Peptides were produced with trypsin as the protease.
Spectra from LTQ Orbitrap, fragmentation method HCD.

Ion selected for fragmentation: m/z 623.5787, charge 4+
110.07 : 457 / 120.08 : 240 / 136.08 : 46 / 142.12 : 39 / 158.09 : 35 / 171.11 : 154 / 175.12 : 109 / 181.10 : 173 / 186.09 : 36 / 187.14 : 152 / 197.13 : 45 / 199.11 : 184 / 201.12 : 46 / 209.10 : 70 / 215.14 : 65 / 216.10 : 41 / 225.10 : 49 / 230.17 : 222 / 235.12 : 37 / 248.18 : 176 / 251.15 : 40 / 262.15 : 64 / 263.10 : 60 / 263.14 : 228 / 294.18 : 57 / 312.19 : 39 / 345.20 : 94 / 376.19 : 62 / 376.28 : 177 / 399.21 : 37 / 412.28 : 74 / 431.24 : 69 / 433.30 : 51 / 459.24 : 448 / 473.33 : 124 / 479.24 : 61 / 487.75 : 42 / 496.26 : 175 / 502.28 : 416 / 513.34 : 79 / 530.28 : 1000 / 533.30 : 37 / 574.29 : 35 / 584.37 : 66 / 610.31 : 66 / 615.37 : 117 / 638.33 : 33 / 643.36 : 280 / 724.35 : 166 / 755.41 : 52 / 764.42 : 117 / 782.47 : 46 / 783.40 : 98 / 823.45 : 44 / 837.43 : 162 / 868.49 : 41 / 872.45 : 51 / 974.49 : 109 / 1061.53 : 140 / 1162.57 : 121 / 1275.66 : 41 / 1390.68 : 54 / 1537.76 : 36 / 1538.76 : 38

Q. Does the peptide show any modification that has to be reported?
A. Yes, it has a TMT 6/10/11-plex tag on the N-terminus.

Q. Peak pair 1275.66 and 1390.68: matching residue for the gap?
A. It works out to 115.02, which fits aspartate (D) (residue mass 115.03).

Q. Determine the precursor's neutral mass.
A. 2490.286 Da, obtained as 4 × (m/z − 1.00728).

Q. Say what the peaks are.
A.
mz,ion
175.12,y1+
262.15,y2+
399.21,y3+
496.26,y4+
610.31,y5+
724.35,y6+
837.43,y7+
974.49,y8+
487.75,y8++
1061.53,y9+
1162.57,y10+
1275.66,y11+
638.33,y11++
1390.68,y12+
1537.76,y13+
345.20,b1+
459.24,b2+
530.28,b3+
643.36,b4+
158.09,y1-NH3+
479.24,y4-NH3+
823.45,b6-H2O+
431.24,a2+
502.28,a3+
615.37,a4+
171.11,PT-CO internal
181.10,PT-H2O internal
186.09,NA internal
187.14,TI-CO internal
197.13,TI-H2O internal
199.11,PT internal
215.14,TI internal
225.10,SH internal
235.12,PH internal
251.15,HL internal
263.10,FD internal
294.18,IPT-H2O internal
312.19,IPT internal
376.19,IFD internal
574.29,PTIFD internal
110.07,imm(H)
120.08,imm(F)
230.17,cleaved tag
1538.76,y13+ iso1

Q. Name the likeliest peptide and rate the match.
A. [TMT6plex]-DNAIPTIFDLTSHLNNPHSR, near certain

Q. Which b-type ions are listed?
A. b1, b2, b3 and b4.